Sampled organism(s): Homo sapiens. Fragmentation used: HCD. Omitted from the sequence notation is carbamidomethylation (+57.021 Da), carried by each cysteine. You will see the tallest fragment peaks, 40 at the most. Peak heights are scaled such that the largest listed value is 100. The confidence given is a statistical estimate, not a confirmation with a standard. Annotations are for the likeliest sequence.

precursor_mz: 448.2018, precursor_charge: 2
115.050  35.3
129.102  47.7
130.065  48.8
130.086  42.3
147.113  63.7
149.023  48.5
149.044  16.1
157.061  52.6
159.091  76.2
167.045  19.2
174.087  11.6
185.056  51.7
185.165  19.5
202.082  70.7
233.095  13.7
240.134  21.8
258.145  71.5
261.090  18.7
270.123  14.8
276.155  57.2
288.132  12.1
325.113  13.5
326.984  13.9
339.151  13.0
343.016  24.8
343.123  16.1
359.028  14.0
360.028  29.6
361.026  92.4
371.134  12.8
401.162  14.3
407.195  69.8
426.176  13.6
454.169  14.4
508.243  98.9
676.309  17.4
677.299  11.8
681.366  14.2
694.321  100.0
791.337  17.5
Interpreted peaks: 147.113 y1 +K, 276.155 y2 +E, 407.195 y3 +M, 508.243 y4 +T, 694.321 y5 +W, 202.082 b2 +SN, 129.102 y1-H2O, 130.086 y1-NH3, 258.145 y2-H2O, 676.309 y5-H2O, 677.299 y5-NH3, 339.151 y5-NH3++, 791.337 y6-NH3, 185.056 b2-NH3, 371.134 b3-NH3, 174.087 a2, 233.095 internal-TM, 261.090 internal-ME, 270.123 internal-WT-H2O, 288.132 internal-WT, 159.091 immonium W
Peptide call: SNWTMEK
P(correct): 99%
Formula: C38H58N10O13S | Precursor mass error: -1.7 ppm | Source protein: Apoptosis-inducing factor 1, mitochondrial (AIFM1, O95831) | Residues: 349-355 | Neutral mass: 894.389 Da | Residues the ladder does not order: S1-N2